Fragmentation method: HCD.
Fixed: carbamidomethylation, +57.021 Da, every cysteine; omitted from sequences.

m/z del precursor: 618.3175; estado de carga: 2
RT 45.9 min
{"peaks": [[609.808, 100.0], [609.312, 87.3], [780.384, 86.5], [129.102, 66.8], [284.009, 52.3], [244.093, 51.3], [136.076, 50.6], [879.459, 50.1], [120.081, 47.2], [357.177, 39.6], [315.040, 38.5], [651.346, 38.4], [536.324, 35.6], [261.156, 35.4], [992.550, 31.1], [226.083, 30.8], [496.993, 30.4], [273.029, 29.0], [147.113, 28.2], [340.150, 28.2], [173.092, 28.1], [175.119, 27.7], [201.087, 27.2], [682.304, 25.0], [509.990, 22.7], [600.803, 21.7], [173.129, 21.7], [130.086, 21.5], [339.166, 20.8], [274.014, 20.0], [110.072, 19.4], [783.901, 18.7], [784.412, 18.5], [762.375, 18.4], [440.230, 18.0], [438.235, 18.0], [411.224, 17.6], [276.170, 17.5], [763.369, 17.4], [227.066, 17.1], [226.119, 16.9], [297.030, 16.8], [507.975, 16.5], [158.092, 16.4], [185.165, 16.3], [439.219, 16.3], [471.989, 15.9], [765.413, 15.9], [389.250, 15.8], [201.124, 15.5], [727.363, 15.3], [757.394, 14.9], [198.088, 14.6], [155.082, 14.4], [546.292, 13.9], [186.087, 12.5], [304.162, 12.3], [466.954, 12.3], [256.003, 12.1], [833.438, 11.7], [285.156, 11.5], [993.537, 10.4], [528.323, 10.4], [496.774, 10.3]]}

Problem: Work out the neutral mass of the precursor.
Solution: 1234.620 Da. Working: subtract the proton mass 1.00728 from the m/z, then multiply by 2.

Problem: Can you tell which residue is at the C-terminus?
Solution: Lysine, written K.

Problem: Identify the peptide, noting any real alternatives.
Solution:
  QDLVEDFKNK, high, 99%

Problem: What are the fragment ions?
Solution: imm F at 120.081 | y1-H2O at 129.102 | y1-NH3 at 130.086 | y1 at 147.113 | b2-H2O at 226.083 | b2-NH3 at 227.066 | b2 at 244.093 | y2 at 261.156 | FK internal at 276.170 | b3-H2O at 339.166 | b3-NH3 at 340.150 | b3 at 357.177 | y3 at 389.250 | b4-H2O at 438.235 | b4-NH3 at 439.219 | y7++ at 440.230 | y8++ at 496.774 | y4 at 536.324 | precursor-H2O++ at 609.312 | precursor-NH3++ at 609.808 | y5 at 651.346 | b6-H2O at 682.304 | y6-H2O at 762.375 | y6-NH3 at 763.369 | y6 at 780.384 | y7 at 879.459 | y8 at 992.550

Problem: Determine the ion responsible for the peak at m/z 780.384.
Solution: The m/z 780.384 peak is y6, meaning the last 6 residues (EDFKNK), charge 1+.